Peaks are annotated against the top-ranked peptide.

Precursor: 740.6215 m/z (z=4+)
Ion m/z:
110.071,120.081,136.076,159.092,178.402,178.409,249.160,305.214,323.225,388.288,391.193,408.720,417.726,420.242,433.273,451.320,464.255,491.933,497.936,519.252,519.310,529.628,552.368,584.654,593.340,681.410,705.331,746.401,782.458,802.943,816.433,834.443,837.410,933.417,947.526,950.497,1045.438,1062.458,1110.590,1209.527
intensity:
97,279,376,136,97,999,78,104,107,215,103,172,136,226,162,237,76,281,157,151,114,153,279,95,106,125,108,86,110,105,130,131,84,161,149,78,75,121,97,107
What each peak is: 451.32 [y1], 552.37 [y2], 681.41 [y3], 782.46 [y4], 433.27 [b1], 834.44 [b4], 947.53 [b5], 1110.59 [b6], 816.43 [b4-H2O], 136.08 [immonium Y], 159.09 [immonium W], 305.21 [tag ion]
Proposed peptide: [+304.2071]-QWNTLYLC[+57.0215]GTDEYGTATETK[+304.2071]
Confidence: 90%
Runners-up: none found
PTMs: a TMTpro tag on the N-terminus, carbamidomethylation on C8 and a TMTpro tag on K20; Elemental formula: C118[13C]14H201N27[15N]4O43S; Matched intensity: 31%; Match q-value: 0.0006; From protein: Methionine--tRNA ligase, cytoplasmic (MARS1, P56192); Residues: 302-321; Taxon: Homo sapiens; Neutral mass: 2958.457 Da; Order not shown by the fragments: W2-T4, L7-A16

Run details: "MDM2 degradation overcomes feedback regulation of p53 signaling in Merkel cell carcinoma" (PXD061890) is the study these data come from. The sample is from Homo sapiens. Proteolysis: trypsin. Acquisition details: instrument Orbitrap Fusion Lumos, fragmentation HCD.